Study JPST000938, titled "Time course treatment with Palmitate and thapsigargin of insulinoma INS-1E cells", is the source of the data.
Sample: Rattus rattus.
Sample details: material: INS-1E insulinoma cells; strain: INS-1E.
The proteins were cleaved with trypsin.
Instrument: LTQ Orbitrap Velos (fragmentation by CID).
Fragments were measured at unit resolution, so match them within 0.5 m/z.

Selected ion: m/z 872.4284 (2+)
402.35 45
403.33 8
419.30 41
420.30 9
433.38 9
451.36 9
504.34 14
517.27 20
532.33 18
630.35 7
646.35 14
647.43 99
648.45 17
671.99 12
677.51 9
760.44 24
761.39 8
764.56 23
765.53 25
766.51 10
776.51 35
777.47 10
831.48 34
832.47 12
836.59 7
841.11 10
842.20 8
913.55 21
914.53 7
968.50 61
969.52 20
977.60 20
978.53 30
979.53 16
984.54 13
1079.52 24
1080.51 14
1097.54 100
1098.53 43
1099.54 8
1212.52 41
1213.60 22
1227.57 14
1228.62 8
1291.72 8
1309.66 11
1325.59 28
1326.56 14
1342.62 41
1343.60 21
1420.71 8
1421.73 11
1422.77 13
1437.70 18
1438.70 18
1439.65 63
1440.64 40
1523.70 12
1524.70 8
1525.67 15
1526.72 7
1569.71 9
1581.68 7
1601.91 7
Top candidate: [iTRAQ8plex]-NIDQHANEDVER
How sure: almost certain, 99%
PTMs: an iTRAQ 8-plex tag on the N-terminus
Chemical formula: C64[13C]7H114N23[15N]O27
Error: -3.9 ppm
Protein: Ras-related protein Rab-10 (Rab10, P35281)
Position in protein: 106-117
Measured neutral mass: 1742.842 Da
Fragment matches: y9 = 1097.54 | b3 = 647.43 | y9 iso1 = 1098.53 | y10 = 1212.52 | b1 = 419.30 | y11 = 1325.59 | b7-18 or y9-18 = 1079.52 | y10 iso1 = 1213.60 | b2 = 532.33 | b3 iso1 = 648.45 | a2 = 504.34 | y11 iso1 = 1326.56 | b10-18 = 1422.77 | b1 iso1 = 420.30 | b11 = 1569.71